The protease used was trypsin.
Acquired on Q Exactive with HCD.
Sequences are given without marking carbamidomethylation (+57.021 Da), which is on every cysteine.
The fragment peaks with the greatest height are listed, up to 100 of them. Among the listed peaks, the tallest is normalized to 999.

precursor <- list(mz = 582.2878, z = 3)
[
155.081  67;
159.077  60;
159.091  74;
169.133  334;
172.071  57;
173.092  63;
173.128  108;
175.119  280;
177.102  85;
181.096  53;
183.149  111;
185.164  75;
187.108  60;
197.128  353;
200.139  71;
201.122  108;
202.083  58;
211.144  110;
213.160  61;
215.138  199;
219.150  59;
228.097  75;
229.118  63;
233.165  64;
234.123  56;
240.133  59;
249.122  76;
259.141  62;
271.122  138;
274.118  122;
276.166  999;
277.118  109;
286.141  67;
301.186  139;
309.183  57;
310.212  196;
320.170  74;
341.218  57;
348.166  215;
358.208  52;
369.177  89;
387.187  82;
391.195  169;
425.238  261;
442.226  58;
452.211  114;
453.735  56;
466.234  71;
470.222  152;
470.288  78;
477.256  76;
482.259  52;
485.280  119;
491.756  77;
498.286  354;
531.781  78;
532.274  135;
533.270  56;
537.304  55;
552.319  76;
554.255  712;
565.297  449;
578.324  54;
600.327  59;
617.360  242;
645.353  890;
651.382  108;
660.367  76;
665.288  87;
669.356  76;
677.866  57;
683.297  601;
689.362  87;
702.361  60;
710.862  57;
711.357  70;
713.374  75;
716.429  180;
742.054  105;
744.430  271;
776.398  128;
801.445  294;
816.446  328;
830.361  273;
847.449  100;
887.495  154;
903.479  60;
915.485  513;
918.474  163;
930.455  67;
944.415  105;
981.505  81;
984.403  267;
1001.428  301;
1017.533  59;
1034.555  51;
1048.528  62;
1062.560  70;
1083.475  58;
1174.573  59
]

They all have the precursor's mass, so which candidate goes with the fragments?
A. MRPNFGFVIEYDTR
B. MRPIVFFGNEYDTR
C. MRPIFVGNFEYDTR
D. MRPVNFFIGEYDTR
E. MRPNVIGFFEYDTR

MRPIFVGNFEYDTR (C).

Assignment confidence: 0.99
Fragment assignments: int GN 172.071, y1 175.119, int PI-CO 183.149, int PI 211.144, int FE-CO 249.122, y2-NH3 259.141, b2-NH3 271.122, y2 276.166, int FE 277.118, y3 391.195, a4 470.288, b4 498.286, b9++ 531.781, y4 554.255, a5 617.360, b5 645.353, y5-H2O 665.288, y5 683.297, a6 716.429, b6 744.430, b7 801.445, y6 830.361, a8 887.495, b8 915.485, y7 944.415, y8-NH3 984.403, y8 1001.428, a9 1034.555, b9 1062.560, y9-NH3 1083.475, b10-NH3 1174.573